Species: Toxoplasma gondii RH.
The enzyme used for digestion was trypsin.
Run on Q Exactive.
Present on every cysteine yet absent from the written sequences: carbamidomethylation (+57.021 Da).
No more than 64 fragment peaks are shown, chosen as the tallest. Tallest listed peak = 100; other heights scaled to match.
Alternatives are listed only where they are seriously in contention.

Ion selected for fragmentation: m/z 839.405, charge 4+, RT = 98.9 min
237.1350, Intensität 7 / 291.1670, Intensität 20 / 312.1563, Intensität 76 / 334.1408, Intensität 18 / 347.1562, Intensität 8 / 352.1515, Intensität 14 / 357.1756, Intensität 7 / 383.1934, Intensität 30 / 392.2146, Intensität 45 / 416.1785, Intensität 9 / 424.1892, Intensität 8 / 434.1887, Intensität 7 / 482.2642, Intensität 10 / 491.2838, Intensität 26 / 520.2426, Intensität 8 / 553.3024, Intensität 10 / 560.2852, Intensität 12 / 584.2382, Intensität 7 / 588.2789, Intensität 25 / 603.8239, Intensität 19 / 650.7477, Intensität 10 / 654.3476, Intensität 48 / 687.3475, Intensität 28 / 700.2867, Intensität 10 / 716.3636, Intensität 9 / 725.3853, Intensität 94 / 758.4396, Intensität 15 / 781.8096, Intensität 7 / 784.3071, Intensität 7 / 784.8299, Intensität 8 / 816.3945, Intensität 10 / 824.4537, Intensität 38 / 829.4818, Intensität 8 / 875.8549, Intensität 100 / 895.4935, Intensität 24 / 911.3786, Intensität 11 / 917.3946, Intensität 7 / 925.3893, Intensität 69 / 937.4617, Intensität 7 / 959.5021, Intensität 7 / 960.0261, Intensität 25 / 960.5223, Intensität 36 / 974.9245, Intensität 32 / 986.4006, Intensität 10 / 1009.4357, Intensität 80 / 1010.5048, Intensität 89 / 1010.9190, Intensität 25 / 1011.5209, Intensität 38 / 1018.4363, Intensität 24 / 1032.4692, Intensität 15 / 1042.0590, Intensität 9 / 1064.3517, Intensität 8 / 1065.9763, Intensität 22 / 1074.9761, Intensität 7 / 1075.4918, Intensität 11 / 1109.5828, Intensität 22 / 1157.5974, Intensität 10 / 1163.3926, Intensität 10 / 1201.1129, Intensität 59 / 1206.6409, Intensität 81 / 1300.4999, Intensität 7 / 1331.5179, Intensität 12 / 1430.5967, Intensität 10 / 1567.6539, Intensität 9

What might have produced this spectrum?
1) TSYVHVETDGRDDCDVVSLPVDAVAYVTGSK | 0.99

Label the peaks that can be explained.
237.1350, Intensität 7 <internal VH> / 291.1670, Intensität 20 <y3> / 312.1563, Intensität 76 <internal PVD> / 334.1408, Intensität 18 <b3-H2O> / 347.1562, Intensität 8 <?> / 352.1515, Intensität 14 <b3> / 357.1756, Intensität 7 <internal DAVA> / 383.1934, Intensität 30 <internal PVDA> / 392.2146, Intensität 45 <y4> / 416.1785, Intensität 9 <?> / 424.1892, Intensität 8 <?> / 434.1887, Intensität 7 <?> / 482.2642, Intensität 10 <internal PVDAV> / 491.2838, Intensität 26 <y5> / 520.2426, Intensität 8 <?> / 553.3024, Intensität 10 <internal PVDAVA> / 560.2852, Intensität 12 <a5> / 584.2382, Intensität 7 <b15^3> / 588.2789, Intensität 25 <b5> / 603.8239, Intensität 19 <y12^2> / 650.7477, Intensität 10 <?> / 654.3476, Intensität 48 <y6> / 687.3475, Intensität 28 <b6> / 700.2867, Intensität 10 <?> / 716.3636, Intensität 9 <?> / 725.3853, Intensität 94 <y7> / 758.4396, Intensität 15 <?> / 781.8096, Intensität 7 <?> / 784.3071, Intensität 7 <?> / 784.8299, Intensität 8 <?> / 816.3945, Intensität 10 <b7> / 824.4537, Intensität 38 <y8> / 829.4818, Intensität 8 <?> / 875.8549, Intensität 100 <b15^2> / 895.4935, Intensität 24 <y9> / 911.3786, Intensität 11 <?> / 917.3946, Intensität 7 <?> / 925.3893, Intensität 69 <b16^2> / 937.4617, Intensität 7 <?> / 959.5021, Intensität 7 <?> / 960.0261, Intensität 25 <?> / 960.5223, Intensität 36 <?> / 974.9245, Intensität 32 <b17^2> / 986.4006, Intensität 10 <?> / 1009.4357, Intensität 80 <b18-H2O^2> / 1010.5048, Intensität 89 <?> / 1010.9190, Intensität 25 <?> / 1011.5209, Intensität 38 <?> / 1018.4363, Intensität 24 <b18^2> / 1032.4692, Intensität 15 <b9> / 1042.0590, Intensität 9 <?> / 1064.3517, Intensität 8 <?> / 1065.9763, Intensität 22 <b19-H2O^2> / 1074.9761, Intensität 7 <b19^2> / 1075.4918, Intensität 11 <?> / 1109.5828, Intensität 22 <y11> / 1157.5974, Intensität 10 <?> / 1163.3926, Intensität 10 <?> / 1201.1129, Intensität 59 <?> / 1206.6409, Intensität 81 <y12> / 1300.4999, Intensität 7 <?> / 1331.5179, Intensität 12 <?> / 1430.5967, Intensität 10 <?> / 1567.6539, Intensität 9 <?>

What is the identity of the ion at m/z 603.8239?
At m/z 603.8239 the ion is y12^2, which denotes the last 12 residues (PVDAVAYVTGSK), charge 2+.